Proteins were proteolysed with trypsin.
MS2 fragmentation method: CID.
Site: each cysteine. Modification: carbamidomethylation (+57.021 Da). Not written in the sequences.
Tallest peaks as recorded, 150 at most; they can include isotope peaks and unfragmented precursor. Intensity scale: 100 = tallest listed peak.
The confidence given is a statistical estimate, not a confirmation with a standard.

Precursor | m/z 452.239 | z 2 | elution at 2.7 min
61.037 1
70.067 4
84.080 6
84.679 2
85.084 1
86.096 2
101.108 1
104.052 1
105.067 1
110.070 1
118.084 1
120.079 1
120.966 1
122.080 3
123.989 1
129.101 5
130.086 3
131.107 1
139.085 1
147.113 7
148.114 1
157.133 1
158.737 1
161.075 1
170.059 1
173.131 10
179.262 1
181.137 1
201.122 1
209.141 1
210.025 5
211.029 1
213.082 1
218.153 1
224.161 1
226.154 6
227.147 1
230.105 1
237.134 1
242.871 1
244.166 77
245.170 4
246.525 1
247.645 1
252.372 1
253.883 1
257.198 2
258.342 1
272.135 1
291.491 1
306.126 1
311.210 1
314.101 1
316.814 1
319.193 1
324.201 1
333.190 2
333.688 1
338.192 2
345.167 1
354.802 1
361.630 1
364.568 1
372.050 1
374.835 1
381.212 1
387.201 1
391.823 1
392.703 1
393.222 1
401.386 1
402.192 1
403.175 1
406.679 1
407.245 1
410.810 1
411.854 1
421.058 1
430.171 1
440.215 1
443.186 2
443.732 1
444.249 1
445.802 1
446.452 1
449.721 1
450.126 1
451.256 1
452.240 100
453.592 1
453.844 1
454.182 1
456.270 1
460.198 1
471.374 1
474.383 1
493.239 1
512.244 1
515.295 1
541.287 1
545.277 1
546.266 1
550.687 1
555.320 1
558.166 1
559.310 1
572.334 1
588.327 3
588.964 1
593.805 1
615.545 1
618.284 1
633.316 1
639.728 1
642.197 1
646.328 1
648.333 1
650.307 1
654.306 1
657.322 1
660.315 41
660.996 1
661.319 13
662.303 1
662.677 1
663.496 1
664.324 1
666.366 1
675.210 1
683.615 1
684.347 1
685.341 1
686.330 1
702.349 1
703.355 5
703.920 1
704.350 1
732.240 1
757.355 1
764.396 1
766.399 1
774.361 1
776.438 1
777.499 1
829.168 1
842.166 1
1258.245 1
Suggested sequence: SIGMRDPK
Estimated probability: 95%
Modifications: none
Theoretical neutral mass: 902.4644 Da
Measured neutral mass: 902.463 Da
Residues whose order the peaks leave open: S1-I2, R5-D6
Fragment annotation:
147.11 y1
244.17 y2
515.30 y4
646.33 y5
703.36 y6
201.12 b2
660.32 b6
757.36 b7
129.10 y1-18
130.09 y1-17
226.15 y2-18
685.34 y6-18
686.33 y6-17
173.13 a2
443.73 precursor-17^2
452.24 precursor^2
272.14 int RD
403.18 int MRD
460.20 int GMRD
70.07 Imm-P
84.08 Imm-K-17
86.10 Imm-L/I
101.11 Imm-K
104.05 Imm-M
85.08 Imm-K-17 13C
245.17 y2 13C
661.32 b6 13C